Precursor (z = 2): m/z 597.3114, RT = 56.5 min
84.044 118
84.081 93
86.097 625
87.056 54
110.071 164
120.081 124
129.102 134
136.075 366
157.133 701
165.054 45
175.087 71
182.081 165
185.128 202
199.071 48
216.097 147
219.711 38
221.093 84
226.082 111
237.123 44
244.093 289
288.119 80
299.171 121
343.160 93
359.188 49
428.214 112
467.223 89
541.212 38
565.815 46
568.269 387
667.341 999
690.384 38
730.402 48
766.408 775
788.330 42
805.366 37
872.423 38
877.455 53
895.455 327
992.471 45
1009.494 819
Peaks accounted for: 667.341 = y5 | 1009.494 = y8 | 766.408 = y6 | 157.133 = a2 | 86.097 = immonium L/I | 568.269 = y4 | 136.075 = immonium Y | 895.455 = y7 | 244.093 = internal NE | 185.128 = b2 | 182.081 = y1 | 216.097 = internal NE-CO | 299.171 = b3 | 84.044 = immonium E-H2O | 428.214 = b4 | 226.082 = internal NE-H2O | 343.160 = internal NEV | 467.223 = y3 | 87.056 = immonium N | 992.471 = y8-NH3
Top hit: AINEVVTREY
P(correct): 99%
Formula: C52H84N14O18; Theoretical neutral mass: 1192.6088 Da; Bonds covered: 7 of 9; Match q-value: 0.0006; Protein match: Large ribosomal subunit protein eL31 (RPL31, P62899); Protein positions: 16-25; Organism: Homo sapiens; Measured neutral mass: 1192.608 Da; Order not shown by the fragments: A1-I2, R8-E9

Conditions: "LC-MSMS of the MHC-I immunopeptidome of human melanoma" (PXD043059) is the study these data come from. Organism(s): Homo sapiens. Sample conditions: extract: MHC class I immunoprecipitated peptides. Proteolytic digestion was not part of the sample preparation. The instrument was orbitrap.